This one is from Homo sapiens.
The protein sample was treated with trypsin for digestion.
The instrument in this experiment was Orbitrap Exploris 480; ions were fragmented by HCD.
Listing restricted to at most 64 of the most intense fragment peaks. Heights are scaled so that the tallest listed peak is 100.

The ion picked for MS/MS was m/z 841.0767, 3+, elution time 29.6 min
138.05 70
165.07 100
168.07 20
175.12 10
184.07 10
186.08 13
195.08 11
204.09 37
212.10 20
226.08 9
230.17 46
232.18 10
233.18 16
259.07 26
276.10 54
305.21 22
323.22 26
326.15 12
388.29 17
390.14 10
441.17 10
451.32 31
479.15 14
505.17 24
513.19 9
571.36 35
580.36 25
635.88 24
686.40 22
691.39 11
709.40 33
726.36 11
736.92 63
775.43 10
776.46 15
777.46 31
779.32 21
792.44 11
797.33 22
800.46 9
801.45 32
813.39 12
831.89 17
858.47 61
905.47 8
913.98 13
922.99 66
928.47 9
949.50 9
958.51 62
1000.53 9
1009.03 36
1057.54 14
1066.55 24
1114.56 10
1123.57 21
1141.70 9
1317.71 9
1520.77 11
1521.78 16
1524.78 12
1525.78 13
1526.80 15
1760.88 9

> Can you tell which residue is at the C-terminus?
Lysine, written K.

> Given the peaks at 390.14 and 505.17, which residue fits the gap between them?
For a gap of 115.03, the match is aspartate (D), with residue mass 115.03.

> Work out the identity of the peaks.
451.32: y_1 +K[+304.2071] | 580.36: y_2 +E | 709.40: y_3 +E | 1141.70: y_4 +K[+304.2071] | 571.36: y_4++ | 635.88: y_5++ +E | 686.40: y_6++ +T | 736.92: y_7++ +T | 801.45: y_8++ +E | 858.47: y_9++ +N | 922.99: y_10++ +E | 958.51: y_11++ +A | 1009.03: y_12++ +T | 1066.55: y_13++ +D | 1123.57: y_14++ +N | 276.10: b_2 +M[+15.9949]Q | 390.14: b_3 +N | 505.17: b_4 +D | 691.39: y_3-H2O | 792.44: y_8-H2O++ | 913.98: y_10-H2O++ | 949.50: y_11-H2O++ | 1000.53: y_12-NH3++ | 1057.54: y_13-H2O++ | 1114.56: y_14-H2O++ | 212.10: b_2-CH4SO | 259.07: b_2-NH3 | 326.15: b_3-CH4SO | 441.17: b_4-CH4SO | 305.21: tag ion

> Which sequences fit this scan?
1. M[+15.9949]QNDTAENETTEK[+304.2071]EEK[+304.2071] (99%)

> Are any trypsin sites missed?
The missed-cleavage count is 1, with no cut after K13.

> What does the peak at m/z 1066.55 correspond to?
The identity of the m/z 1066.55 peak is y_13++: the last 13 residues (DTAENETTEKEEK), charge 2+.